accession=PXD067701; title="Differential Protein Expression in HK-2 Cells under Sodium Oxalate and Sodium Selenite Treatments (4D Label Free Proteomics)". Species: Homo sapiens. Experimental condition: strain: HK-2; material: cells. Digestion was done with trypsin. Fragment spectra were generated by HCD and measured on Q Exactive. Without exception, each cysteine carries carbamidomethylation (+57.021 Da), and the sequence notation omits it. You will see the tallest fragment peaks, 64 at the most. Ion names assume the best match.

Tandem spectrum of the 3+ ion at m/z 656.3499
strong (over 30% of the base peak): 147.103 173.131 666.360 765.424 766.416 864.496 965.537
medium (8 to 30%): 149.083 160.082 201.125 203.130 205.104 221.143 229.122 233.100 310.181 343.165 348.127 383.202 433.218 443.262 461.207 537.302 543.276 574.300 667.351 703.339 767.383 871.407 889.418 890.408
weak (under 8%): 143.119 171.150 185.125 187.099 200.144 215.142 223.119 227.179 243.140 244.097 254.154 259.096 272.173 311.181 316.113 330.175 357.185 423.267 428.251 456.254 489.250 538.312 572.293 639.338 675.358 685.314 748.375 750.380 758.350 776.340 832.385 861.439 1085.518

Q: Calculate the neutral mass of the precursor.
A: 1966.028 Da, which is the difference m/z − 1.00728 multiplied by 3.

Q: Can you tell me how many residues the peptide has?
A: Length: 17 residues.

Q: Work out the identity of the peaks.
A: 310.181 [y2 +YK]; 423.267 [y3 +I]; 537.302 [y4 +N]; 666.360 [y5 +E]; 765.424 [y6 +V]; 864.496 [y7 +V]; 965.537 [y8 +T]; 233.100 [b2 +MT]; 348.127 [b3 +D]; 461.207 [b4 +L]; 574.300 [b5 +L]; 703.339 [b6 +E]; 832.385 [b7 +E]; 889.418 [b8 +G]; 685.314 [b6-H2O]; 871.407 [b8-H2O]; 1085.518 [b10-H2O]; 205.104 [a2]; 433.218 [a4]; 343.165 [int. VEN]; 456.254 [int. VENI]

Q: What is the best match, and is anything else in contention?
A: MTDLLEEGITVVENIYK 99%